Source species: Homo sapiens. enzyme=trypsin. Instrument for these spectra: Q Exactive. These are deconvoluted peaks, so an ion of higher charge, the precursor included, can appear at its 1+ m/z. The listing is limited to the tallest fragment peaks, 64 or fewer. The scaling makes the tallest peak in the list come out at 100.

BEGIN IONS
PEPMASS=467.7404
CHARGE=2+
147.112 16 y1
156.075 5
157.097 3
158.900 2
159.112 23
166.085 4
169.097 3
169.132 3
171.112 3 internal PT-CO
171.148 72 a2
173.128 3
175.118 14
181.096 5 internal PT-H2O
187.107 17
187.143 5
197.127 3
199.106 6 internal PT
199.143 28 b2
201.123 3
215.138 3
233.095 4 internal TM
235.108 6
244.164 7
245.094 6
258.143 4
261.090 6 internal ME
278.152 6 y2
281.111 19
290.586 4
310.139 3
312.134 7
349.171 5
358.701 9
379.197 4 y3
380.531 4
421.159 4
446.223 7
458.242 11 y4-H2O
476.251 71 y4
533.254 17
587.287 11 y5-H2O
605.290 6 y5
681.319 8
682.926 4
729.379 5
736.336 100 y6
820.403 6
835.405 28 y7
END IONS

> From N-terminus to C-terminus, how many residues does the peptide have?
Its length is 8 residues.

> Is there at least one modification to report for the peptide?
Nope.

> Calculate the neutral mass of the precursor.
933.466 Da, which is the difference m/z − 1.00728 multiplied by 2.

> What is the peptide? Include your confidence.
VVMEPTMK, high